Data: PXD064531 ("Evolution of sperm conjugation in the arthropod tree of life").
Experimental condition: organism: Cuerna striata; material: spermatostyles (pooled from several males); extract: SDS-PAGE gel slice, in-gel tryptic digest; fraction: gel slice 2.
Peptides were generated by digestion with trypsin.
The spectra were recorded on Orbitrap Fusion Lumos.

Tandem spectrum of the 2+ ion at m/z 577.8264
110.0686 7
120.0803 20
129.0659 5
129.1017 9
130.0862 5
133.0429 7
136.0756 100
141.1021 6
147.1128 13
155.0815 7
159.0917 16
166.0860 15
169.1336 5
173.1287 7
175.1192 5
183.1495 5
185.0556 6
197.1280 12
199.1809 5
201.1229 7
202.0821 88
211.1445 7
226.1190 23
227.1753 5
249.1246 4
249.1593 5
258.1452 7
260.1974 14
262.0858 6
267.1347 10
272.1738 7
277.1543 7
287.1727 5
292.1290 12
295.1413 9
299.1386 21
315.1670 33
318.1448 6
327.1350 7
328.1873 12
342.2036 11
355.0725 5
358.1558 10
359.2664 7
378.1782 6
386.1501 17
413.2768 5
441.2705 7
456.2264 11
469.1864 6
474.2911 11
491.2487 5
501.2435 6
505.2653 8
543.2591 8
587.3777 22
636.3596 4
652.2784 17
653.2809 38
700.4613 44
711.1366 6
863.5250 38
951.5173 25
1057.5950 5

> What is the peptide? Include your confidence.
GAYYLLDVLK
Estimated confidence: 0.99
Runners-up: none

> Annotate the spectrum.
* 129.07 = b2
* 129.10 = y1-H2O
* 130.09 = y1-NH3
* 136.08 = Imm-Y
* 147.11 = y1
* 260.20 = y2
* 292.13 = b3
* 328.19 = int(LDV)
* 342.20 = int(LLD)
* 359.27 = y3
* 441.27 = int(LLDV)
* 474.29 = y4
* 505.27 = int(YLLD)
* 587.38 = y5
* 700.46 = y6
* 863.53 = y7

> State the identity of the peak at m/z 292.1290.
The peak at m/z 292.1290 is the ion b3, which here means the first 3 residues (GAY), charge 1+.

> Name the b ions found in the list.
b2 and b3.